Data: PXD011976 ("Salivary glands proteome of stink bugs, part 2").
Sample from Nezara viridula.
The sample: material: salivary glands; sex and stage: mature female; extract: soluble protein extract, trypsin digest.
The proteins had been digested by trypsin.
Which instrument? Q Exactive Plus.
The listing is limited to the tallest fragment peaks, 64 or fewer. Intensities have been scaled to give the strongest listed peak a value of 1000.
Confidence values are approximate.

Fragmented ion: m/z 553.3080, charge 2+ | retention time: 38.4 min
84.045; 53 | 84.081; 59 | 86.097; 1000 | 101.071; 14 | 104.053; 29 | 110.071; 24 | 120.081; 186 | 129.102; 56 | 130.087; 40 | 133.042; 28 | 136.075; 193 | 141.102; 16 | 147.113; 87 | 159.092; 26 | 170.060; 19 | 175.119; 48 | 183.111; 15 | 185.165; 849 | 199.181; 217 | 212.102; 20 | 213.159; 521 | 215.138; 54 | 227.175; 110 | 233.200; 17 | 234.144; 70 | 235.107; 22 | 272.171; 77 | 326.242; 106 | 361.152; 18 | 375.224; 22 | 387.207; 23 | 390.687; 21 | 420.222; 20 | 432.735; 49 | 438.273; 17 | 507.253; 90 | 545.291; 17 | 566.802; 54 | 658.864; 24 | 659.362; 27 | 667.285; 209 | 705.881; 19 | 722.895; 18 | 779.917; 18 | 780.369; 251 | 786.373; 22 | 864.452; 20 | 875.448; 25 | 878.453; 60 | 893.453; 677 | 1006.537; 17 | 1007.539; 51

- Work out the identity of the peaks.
  147.113 y1 | 234.144 y2 | 420.222 y3 | 507.253 y4 | 667.285 y5 | 780.369 y6 | 390.687 y6²⁺ | 893.453 y7 | 1006.537 y8 | 213.159 b2 | 326.242 b3 | 129.102 y1-H2O | 130.087 y1-NH3 | 875.448 y7-H2O | 185.165 a2 | 199.181 internal-IL-CO | 227.175 internal-IL | 361.152 internal-LC[+57.0215]S | 387.207 internal-LLC[+57.0215] | 84.081 K-NH3 immonium | 86.097 L/I immonium | 133.042 C(cam) immonium | 159.092 W immonium

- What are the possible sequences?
  1) VILLC[+57.0215]SWSK (confidence 0.99)

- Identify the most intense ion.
  The ion observed at m/z 86.097 is L/I immonium. It represents the immonium ion of leucine or isoleucine.

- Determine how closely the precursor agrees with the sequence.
  Calculation gives m/z 553.3074, hence an error of +1.2 ppm.

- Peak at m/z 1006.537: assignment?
  m/z 1006.537 is y8: the last 8 residues (ILLCSWSK), charge 1+.

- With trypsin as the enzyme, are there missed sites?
  No missed cleavages.